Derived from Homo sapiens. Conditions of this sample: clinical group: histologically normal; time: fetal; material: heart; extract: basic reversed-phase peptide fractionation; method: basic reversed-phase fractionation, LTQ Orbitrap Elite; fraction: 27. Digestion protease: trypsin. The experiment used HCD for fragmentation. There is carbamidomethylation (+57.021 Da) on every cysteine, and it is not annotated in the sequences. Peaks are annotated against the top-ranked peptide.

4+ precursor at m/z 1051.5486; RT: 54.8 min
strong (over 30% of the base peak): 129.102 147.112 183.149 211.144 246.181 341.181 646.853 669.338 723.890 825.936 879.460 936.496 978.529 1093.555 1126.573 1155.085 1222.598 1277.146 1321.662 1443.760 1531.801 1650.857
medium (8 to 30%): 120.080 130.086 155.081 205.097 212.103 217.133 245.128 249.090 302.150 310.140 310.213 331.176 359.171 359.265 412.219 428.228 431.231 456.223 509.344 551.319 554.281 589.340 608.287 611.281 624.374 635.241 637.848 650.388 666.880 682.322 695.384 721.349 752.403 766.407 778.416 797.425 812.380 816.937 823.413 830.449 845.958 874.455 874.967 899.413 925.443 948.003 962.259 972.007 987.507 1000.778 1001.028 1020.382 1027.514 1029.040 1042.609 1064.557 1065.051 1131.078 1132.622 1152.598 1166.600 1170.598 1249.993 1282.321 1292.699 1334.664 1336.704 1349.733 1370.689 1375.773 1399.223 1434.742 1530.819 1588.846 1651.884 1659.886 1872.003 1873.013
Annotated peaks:
- 147.112: y1 +K
- 246.181: y2 +V
- 359.265: y3 +L
- 778.416: y7
- 879.460: y8 +T
- 978.529: y9 +V
- 1093.555: y10 +D
- 1222.598: y11 +E
- 1321.662: y12 +V
- 1434.742: y13 +I
- 1531.801: y14 +P
- 766.407: y14(2+)
- 1659.886: y15 +K
- 830.449: y15(2+)
- 1872.003: y17 +PD
- 936.496: y17(2+)
- 972.007: y18(2+) +A
- 1126.573: y21(2+) +PPD
- 1155.085: y22(2+) +G
- 1277.146: y24(2+) +PF
- 1334.664: y25(2+) +D
- 1588.846: y30(2+)
- 1249.993: y35(3+)
- 205.097: b2 +FG
- 302.150: b3 +P
- 359.171: b4 +G
- 456.223: b5 +P
- 812.380: b8 +PCV
- 899.413: b9 +S
- 1027.514: b10 +K
- 1336.704: b13 +PLV
- 1650.857: b16 +AKD
- 825.936: b16(2+)
- 874.455: b17(2+) +P
- 948.003: b18(2+) +F
- 1131.078: b22(2+)
- 1166.600: b23(2+) +A
- 1282.321: b37(3+)
- 129.102: y1-H2O
- 130.086: y1-NH3
- 431.231: y8-H2O(2+)
- 695.384: b14-H2O(2+)
- 816.937: b16-H2O(2+)
- 1064.557: b21-H2O(2+)
- 1065.051: b21-NH3(2+)
- 331.176: a4
- 428.228: a5
- 155.081: internal GP
- 183.149: internal PL-CO
- 211.144: internal PL
- 212.103: internal GPG
- 217.133: internal PF-CO
- 245.128: internal PF
- 310.140: internal PPD
- 310.213: internal PLV
- 341.181: internal KDP
- 412.219: internal AKDP
- 509.344: internal PLVAK
- 551.319: internal PDKPI
- 554.281: internal PIVED
- 608.287: internal PGPPCV
- 611.281: internal PFGPPD
- 624.374: internal PLVAKD
- 650.388: internal PDKPIV
- 669.338: internal PPCVSK
- 120.080: F immonium
- 1873.013: y17+i
Interpretation: FGPGPPCVSKPLVAKDPFGPPDAPDKPIVEDVTSNSMLVK
Match confidence: firm
Theoretical neutral mass: 4202.1432 Da
Intensity explained: 74%
Protein match: Titin (TTN, Q8WZ42)
Order not shown by the fragments: F1-G2, P6-V8, P11-V13, A14-K15, P20-D22, P24-D25, S34-M37